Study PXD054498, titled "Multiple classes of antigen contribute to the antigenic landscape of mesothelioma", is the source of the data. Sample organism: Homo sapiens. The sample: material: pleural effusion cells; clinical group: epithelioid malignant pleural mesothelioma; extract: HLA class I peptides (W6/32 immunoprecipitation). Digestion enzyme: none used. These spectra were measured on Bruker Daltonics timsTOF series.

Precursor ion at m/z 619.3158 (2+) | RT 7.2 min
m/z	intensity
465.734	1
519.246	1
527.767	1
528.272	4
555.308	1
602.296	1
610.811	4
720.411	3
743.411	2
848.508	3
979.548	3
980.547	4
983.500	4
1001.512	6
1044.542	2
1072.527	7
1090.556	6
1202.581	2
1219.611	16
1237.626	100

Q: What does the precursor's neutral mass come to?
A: It comes to 1236.617 Da, via (m/z − 1.00728) × 2.

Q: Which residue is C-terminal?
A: Residue: phenylalanine (F).

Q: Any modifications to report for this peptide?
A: None.

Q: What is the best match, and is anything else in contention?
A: EEMKQRKAAF
P(correct): 99%
Close rivals: none in contention

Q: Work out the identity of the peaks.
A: parent at 1237.626 | b9 at 1072.527 | y9-H2O at 1090.556 | b8 at 1001.512 | parent-NH3++ at 610.811 | b8-H2O at 983.500 | b9-NH3++ at 528.272 | y7 at 848.508 | y8 at 979.548 | y6 at 720.411 | a9 at 1044.542 | b9-H2O++ at 527.767 | b7++ at 465.734

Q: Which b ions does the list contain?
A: b7, b8 and b9.

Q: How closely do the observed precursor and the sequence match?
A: The mass error is -9.2 ppm, as the calculated m/z is 619.3215.

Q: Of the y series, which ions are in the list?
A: y6, y7 and y8.